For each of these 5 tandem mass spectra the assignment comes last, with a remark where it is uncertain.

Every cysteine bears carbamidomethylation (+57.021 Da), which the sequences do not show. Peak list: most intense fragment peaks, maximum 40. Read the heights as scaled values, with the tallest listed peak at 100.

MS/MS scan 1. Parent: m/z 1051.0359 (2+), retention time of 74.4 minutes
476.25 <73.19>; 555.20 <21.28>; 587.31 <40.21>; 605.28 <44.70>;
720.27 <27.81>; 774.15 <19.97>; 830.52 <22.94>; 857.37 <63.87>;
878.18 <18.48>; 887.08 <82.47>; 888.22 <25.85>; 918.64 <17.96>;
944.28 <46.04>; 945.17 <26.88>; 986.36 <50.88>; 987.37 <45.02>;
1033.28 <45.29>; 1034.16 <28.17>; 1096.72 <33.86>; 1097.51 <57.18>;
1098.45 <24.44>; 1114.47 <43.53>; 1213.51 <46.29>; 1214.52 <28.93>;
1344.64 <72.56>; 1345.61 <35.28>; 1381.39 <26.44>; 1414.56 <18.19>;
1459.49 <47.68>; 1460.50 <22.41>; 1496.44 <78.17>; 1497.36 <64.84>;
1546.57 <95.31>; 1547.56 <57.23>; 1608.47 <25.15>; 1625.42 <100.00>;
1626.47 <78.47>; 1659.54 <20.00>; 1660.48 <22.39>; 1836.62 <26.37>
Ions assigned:
476.25: y_4
605.28: y_5
878.18: y_8
1459.49: y_13
1546.57: y_14
774.15: y_14++
1659.54: y_15
830.52: y_15++
986.36: y_18++
555.20: b_5
1496.44: b_14
1625.42: b_15
1608.47: b_15-NH3
1460.50: y_13 isotope
1497.36: b_14 isotope
1547.56: y_14 isotope
1626.47: b_15 isotope
1660.48: y_15 isotope
Putative peptide: ELQALSRQPAEMAAELGMR
ID confidence: 0.90
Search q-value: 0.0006 | Order not shown by the fragments: L2-A4, R7-E11, M12-A14, L16-R19

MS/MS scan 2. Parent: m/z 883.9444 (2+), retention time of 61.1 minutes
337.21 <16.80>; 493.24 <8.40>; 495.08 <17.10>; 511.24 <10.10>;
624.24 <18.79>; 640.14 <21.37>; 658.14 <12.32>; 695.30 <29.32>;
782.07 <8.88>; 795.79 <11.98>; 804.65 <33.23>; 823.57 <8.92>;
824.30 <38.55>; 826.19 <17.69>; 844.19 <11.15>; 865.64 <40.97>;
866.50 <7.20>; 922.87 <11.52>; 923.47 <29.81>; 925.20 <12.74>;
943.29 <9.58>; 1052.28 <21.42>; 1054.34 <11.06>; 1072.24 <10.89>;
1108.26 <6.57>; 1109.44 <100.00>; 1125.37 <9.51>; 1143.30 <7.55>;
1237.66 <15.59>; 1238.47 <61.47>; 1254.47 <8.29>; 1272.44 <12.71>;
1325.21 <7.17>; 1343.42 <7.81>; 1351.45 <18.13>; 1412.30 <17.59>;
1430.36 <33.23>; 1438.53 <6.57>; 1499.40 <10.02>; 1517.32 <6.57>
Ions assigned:
695.30: y_5
824.30: y_6
1109.44: y_9
658.14: b_6
943.29: b_9
640.14: b_6-H2O
1054.34: b_10-H2O
Putative peptide: EQISVTLGDEMFNRK
ID confidence: 0.60
Also possible: another sequence or form (0.40)

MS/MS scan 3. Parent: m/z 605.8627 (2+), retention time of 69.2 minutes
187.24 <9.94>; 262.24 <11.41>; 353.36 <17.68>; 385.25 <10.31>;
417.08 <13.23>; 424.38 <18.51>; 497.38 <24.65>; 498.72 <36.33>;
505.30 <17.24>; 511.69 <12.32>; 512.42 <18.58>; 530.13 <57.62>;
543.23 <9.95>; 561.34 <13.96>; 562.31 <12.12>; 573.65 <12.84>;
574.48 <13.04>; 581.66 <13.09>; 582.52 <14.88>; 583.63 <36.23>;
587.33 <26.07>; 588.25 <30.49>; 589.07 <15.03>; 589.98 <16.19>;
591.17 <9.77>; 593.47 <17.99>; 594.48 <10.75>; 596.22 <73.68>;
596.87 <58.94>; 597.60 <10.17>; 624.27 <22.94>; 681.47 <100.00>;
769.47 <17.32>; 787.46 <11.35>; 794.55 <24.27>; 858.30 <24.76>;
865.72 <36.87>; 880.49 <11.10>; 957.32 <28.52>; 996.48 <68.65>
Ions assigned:
417.08: y_3
530.13: y_4
587.33: y_5
624.27: b_6
681.47: b_7
794.55: b_8
596.87: p-H2O++
Putative peptide: VEVKAPGIIER
ID confidence: 0.65
Also possible: another sequence or form (0.35)

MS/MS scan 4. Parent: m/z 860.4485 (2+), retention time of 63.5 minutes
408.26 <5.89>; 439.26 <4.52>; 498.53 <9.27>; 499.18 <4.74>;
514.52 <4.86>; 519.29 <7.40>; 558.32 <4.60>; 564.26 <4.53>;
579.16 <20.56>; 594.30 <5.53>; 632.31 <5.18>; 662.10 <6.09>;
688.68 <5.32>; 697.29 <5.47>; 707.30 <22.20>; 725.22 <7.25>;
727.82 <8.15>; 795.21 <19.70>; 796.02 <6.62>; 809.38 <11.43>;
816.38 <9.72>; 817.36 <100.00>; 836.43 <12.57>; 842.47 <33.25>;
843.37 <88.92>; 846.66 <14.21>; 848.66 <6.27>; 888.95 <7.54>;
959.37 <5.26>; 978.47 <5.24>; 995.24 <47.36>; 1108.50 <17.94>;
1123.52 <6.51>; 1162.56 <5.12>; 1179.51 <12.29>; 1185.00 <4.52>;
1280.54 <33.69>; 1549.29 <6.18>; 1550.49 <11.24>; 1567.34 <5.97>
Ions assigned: no assignments
Putative peptide: none found

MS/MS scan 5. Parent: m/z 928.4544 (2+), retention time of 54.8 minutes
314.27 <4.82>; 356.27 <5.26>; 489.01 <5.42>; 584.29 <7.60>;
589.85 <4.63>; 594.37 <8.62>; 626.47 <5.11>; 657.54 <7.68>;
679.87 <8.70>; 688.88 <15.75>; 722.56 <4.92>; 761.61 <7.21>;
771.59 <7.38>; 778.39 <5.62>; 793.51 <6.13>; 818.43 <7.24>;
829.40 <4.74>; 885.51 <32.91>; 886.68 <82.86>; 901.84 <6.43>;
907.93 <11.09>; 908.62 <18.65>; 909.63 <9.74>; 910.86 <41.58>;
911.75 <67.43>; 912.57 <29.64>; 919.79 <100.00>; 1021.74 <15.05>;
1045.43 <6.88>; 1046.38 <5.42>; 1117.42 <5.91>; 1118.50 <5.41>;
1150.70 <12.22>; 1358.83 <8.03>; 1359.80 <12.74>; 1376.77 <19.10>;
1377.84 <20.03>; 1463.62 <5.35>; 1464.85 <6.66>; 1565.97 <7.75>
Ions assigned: no assignments
Putative peptide: no confident match

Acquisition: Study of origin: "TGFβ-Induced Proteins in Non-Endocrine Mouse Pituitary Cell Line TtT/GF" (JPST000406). Organism(s): Mus musculus. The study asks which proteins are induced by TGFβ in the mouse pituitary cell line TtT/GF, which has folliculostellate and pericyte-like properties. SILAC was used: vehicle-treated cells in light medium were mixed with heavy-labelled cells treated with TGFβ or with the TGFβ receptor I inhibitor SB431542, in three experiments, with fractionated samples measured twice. The protease here was trypsin. Run on LTQ Orbitrap. Fragment tolerance: 0.5 m/z.